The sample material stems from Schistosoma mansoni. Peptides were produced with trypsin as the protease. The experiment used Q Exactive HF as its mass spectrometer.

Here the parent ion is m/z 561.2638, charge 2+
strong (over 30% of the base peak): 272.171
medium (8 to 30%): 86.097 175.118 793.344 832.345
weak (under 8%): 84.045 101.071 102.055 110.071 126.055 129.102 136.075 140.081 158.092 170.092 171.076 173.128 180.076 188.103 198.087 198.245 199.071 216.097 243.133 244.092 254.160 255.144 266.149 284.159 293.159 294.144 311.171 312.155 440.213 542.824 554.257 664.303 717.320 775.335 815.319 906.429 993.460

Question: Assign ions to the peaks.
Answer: imm. E-H2O (84.045); imm. L/I (86.097); a1 (101.071); imm. E (102.055); imm. Y (136.075); y1-NH3 (158.092); y1 (175.118); a2 (188.103); b2-H2O (198.087); b2-NH3 (199.071); b2 (216.097); internal IE (243.133); internal EN (244.092); y2-H2O (254.160); y2-NH3 (255.144); y2 (272.171); b3-H2O (311.171); b3-NH3 (312.155); b4-H2O (440.213); b5-H2O (554.257); y5 (664.303); b6-H2O (717.320); y6-H2O (775.335); y6 (793.344); b7-H2O (832.345); y7 (906.429); y8 (993.460)

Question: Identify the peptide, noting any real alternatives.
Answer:
* QSIENYDPR | 99%

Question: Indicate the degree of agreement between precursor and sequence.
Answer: Calculated m/z 561.2647 implies an error of -1.7 ppm.

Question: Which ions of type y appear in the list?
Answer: y1, y2, y5, y6, y7 and y8.

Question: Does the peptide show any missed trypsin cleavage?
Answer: No, none.

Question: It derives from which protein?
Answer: LLGL domain-containing protein (A0A5K4FD99), residues 663 to 671.